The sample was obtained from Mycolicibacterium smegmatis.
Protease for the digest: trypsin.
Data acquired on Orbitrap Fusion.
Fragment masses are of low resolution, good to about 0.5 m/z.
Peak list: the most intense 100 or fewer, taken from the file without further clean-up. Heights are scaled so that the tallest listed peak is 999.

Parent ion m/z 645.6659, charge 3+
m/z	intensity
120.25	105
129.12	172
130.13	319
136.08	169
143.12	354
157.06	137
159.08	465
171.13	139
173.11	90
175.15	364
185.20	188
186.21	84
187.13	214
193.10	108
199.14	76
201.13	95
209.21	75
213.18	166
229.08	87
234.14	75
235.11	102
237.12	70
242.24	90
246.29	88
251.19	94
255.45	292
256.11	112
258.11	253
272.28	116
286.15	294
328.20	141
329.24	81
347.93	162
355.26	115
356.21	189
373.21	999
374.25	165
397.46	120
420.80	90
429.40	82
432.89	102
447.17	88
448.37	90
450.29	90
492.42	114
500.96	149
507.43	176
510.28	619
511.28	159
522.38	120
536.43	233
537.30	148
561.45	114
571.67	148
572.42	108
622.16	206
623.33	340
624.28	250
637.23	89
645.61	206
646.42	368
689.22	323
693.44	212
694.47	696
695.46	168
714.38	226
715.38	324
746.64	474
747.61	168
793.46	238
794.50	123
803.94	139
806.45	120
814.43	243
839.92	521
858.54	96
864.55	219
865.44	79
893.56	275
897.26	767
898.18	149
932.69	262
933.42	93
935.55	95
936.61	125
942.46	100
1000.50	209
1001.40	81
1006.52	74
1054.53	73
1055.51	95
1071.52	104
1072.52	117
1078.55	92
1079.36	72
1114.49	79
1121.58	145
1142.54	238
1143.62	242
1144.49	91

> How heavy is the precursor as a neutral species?
It comes to 1933.976 Da, via (m/z − 1.00728) × 3.

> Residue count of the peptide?
Number of residues: 18.

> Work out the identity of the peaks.
y1 +R (175.15), y3 +PT (373.21), y4 +H (510.28), y5 +L (623.33), y6 +A (694.47), y7 +V (793.46), y8 +A (864.55), y8^2 (432.89), y9 +A (935.55), y10 +W (1121.58), y10^2 (561.45), y12^2 +RV (689.22), y13^2 +D (746.64), y14^2 +D (803.94), y15^2 +A (839.92), y16^2 +D (897.26), y17^2 +A (932.69), b2 +AA (143.12), b3 +D (258.11), b7 (715.38), b8 +V (814.43), b9 +W (1000.50), b9^2 (500.96), b10 +A (1071.52), b11 +A (1142.54), y3-H2O (355.26), y3-NH3 (356.21), b10-NH3 (1054.53), b10^2 or y14^3 (536.43), imm. W (159.08), y3 iso1 (374.25), y4 iso1 (511.28), y6 iso1 (695.46), y7 iso1 (794.50), y8 iso1 (865.44), b9 iso1 (1001.40)

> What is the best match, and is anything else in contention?
AADADDRVWAAVALHPTR
Estimated probability: 99%
Runners-up: none close

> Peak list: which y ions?
y1, y3, y4, y5, y6, y7, y8, y9, y10, y12, y13, y14, y15, y16 and y17.